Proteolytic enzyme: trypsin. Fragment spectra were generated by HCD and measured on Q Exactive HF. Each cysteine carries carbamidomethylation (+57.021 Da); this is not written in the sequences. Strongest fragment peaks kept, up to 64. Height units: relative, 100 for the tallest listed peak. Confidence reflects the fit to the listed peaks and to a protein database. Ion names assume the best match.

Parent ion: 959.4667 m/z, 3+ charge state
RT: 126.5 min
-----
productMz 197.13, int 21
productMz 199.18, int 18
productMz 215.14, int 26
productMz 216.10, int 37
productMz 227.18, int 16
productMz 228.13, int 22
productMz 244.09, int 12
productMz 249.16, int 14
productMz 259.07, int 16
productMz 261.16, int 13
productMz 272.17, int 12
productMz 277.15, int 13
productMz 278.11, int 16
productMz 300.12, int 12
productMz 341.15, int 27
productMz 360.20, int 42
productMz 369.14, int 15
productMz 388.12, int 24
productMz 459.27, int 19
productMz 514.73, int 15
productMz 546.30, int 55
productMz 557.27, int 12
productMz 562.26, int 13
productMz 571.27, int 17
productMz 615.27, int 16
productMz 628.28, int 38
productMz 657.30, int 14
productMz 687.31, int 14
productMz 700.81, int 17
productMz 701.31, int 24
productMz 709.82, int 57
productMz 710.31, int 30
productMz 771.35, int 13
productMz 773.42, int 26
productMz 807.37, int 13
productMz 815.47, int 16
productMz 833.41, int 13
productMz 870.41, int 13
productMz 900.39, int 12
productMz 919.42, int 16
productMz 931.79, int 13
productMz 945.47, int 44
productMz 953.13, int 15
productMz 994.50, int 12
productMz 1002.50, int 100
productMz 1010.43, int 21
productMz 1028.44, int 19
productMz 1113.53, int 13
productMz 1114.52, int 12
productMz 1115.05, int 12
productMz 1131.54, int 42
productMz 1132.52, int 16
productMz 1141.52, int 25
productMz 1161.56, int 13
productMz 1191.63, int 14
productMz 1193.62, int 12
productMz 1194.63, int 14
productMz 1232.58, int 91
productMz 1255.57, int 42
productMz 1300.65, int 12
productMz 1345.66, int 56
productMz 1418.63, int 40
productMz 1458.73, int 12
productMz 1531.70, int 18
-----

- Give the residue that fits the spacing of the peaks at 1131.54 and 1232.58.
  It works out to 101.04, which fits threonine (T) (residue mass 101.05).

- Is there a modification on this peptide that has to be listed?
  Modifications to report: none.

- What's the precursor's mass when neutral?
  Neutral mass: 2875.378 Da; formula: (m/z − 1.00728) × 3.

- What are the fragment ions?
  360.20 y3 +GQR, 459.27 y4 +V, 546.30 y5 +S, 773.42 y7 +NI, 945.47 y9 +GD, 1002.50 y10 +G, 1131.54 y11 +E, 1232.58 y12 +T, 1345.66 y13 +I, 1458.73 y14 +I, 1300.65 y24(2+), 657.30 b6, 771.35 b7 +N, 900.39 b8 +E, 1028.44 b9 +Q, 514.73 b9(2+), 1141.52 b10 +L, 571.27 b10(2+), 1255.57 b11 +N, 628.28 b11(2+), 1418.63 b12 +Y, 709.82 b12(2+), 1531.70 b13 +I, 1113.53 y11-H2O, 1114.52 y11-NH3, 557.27 y11-H2O(2+), 1010.43 b9-H2O, 562.26 b10-H2O(2+), 700.81 b12-H2O(2+), 701.31 b12-NH3(2+), 197.13 int IT-H2O, 199.18 int II-CO, 215.14 int IT, 216.10 int NE-CO, 227.18 int II, 228.13 int LN, 244.09 int NE, 249.16 int YI-CO, 277.15 int YI, 278.11 int NY

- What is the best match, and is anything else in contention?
  EFATAHNEQLNYIITEGGDNISVGQR, very strong

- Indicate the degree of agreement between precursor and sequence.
  That is an error of +1.6 ppm, since the calculated m/z is 959.4652.

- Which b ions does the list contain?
  b6, b7, b8, b9, b10, b11, b12 and b13.